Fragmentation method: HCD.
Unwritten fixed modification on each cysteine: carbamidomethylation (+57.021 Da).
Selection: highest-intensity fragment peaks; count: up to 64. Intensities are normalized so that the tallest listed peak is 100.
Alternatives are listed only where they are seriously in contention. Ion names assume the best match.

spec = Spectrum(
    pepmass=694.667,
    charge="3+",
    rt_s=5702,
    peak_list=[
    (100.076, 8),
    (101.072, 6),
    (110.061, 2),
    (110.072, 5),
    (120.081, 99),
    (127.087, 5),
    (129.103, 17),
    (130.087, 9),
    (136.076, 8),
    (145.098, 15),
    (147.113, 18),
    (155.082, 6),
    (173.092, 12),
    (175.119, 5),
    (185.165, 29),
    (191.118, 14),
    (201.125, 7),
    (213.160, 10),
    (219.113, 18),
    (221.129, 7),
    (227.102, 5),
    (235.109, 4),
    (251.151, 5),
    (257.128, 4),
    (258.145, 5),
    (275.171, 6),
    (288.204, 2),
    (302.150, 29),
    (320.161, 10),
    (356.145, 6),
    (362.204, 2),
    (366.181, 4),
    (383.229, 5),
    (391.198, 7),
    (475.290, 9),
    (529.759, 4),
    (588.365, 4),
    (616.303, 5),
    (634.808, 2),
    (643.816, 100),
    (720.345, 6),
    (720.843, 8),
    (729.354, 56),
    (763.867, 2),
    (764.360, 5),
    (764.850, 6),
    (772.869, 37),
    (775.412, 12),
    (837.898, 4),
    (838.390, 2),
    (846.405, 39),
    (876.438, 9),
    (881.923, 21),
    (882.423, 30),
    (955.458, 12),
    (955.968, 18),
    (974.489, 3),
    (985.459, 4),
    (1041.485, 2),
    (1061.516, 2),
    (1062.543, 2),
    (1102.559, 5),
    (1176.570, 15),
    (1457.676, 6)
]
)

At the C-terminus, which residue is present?
That is lysine (K).

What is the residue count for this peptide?
The peptide is 18 residues long.

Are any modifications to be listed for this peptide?
Negative.

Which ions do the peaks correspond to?
101.072 -> immonium Q; 120.081 -> immonium F; 129.103 -> y1-H2O; 130.087 -> y1-NH3; 145.098 -> a2; 147.113 -> y1; 155.082 -> b2-H2O; 173.092 -> b2; 191.118 -> internal FA-CO; 219.113 -> internal FA; 227.102 -> internal PE; 235.109 -> internal FS; 258.145 -> y2-NH3; 275.171 -> y2; 302.150 -> b3-H2O; 320.161 -> b3; 356.145 -> internal PEE; 362.204 -> y3; 366.181 -> internal FAF; 391.198 -> b4; 616.303 -> y10^2; 720.345 -> y12-H2O^2; 720.843 -> y12-NH3^2; 729.354 -> y12^2; 763.867 -> y13-H2O^2; 764.360 -> y13-NH3^2; 772.869 -> y13^2; 775.412 -> y6; 837.898 -> y14-NH3^2; 846.405 -> y14^2; 881.923 -> y15^2; 882.423 -> y15^2+i; 955.458 -> y16^2; 955.968 -> y16^2+i; 1102.559 -> y9

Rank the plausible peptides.
  ATFAFSPEEQQAQRESQK (0.99)